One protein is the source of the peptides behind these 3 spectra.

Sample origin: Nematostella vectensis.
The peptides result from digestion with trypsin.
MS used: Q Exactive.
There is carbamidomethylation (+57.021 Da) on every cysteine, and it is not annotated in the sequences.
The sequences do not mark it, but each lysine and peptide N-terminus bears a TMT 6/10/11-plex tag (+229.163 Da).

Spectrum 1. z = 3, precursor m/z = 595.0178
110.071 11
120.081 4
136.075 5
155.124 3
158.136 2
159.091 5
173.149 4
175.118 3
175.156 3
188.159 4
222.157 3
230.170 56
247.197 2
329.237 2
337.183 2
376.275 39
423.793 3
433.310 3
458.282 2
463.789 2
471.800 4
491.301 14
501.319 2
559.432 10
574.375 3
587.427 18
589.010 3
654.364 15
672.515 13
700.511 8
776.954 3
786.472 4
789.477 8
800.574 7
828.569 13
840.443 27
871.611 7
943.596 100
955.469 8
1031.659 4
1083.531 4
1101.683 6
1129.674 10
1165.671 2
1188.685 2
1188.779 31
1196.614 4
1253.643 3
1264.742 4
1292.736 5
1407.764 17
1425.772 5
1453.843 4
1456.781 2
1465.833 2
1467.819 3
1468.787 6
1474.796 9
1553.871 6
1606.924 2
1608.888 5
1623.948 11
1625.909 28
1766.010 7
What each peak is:
Imm-Y 136.075
Imm-W 159.091
intact tag 230.170
y1 376.275
b4-NH3++ 463.789
y2 491.301
a1 559.432
b1 587.427
precursor-H2O+++ 589.010
y3 654.364
a2 672.515
b2 700.511
a3 800.574
b3 828.569
y4 840.443
b4 943.596
y5 955.469
y6 1083.531
a5 1101.683
b5 1129.674
y7 1196.614
a6 1264.742
b6 1292.736
b7 1407.764
Peptide call: KIQDWYDK, probability 0.99

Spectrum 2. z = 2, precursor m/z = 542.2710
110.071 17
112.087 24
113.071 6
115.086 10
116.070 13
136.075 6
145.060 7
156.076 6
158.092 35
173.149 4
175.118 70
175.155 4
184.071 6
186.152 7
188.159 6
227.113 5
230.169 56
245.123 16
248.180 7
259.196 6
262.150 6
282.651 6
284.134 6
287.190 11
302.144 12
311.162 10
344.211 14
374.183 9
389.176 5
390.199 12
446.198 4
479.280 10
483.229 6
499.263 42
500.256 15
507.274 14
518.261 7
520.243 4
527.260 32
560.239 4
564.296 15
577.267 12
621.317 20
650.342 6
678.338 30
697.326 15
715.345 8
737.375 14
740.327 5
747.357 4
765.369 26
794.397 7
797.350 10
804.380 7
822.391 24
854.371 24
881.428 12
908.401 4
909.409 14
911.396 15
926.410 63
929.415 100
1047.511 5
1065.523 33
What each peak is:
Imm-R-NH3 112.087
Imm-Y 136.075
y1-NH3 158.092
y1 175.118
intact tag 230.169
y2-NH3 245.123
a1 259.196
y2 262.150
b1 287.190
y3-NH3 302.144
b2 344.211
y4-NH3 389.176
y5-NH3 446.198
a3 479.280
b3 507.274
y6 520.243
y7-NH3 560.239
b4 564.296
y7 577.267
b5 621.317
a6 650.342
b6 678.338
a7 737.375
y8 740.327
b7-H2O 747.357
b7 765.369
a8 794.397
y9 797.350
b8-H2O 804.380
b8 822.391
Peptide call: GGYGGGSGSR, probability 0.99

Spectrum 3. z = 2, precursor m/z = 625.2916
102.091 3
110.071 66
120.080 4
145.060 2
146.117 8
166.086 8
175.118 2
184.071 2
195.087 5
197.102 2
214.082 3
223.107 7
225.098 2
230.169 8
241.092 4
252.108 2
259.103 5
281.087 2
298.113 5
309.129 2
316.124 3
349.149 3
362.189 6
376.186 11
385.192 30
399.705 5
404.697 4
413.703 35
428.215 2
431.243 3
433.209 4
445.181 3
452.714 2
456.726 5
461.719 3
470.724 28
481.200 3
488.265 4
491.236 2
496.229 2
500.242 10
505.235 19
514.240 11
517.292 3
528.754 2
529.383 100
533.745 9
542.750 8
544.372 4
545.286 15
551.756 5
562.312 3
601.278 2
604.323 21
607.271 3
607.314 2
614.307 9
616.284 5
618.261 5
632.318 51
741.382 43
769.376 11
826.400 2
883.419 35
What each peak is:
Imm-H 110.071
Imm-F 120.080
int(GS) 145.060
y1 166.086
int(HG) 195.087
int(SH-CO) 197.102
y2 223.107
int(SH) 225.098
intact tag 230.169
int(HGG) 252.108
int(GSGG) 259.103
int(HGGG) 309.129
y4-H2O 349.149
b7-H2O++ 376.186
b7++ 385.192
b8-H2O++ 404.697
b8++ 413.703
b3 431.243
b9-H2O++ 433.209
b10-H2O++ 461.719
b10++ 470.724
y6 481.200
b4 488.265
b11-H2O++ 505.235
b11++ 514.240
a5 517.292
b12-H2O++ 533.745
b12++ 542.750
b5 545.286
a6 604.323
b6-H2O 614.307
precursor-H2O++ 616.284
y7 618.261
b6 632.318
a7 741.382
b7 769.376
b8 826.400
b9 883.419
Peptide call: GGSGGSHGGGSGF, probability 0.99

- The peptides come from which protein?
  Keratin, type I cytoskeletal 9 (KRT9, P35527, Homo sapiens).

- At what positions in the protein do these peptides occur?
  KIQDWYDK (184-191), GGYGGGSGSR (504-513), GGSGGSHGGGSGF (580-592).

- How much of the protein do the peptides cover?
  31 out of 623 residues (5%).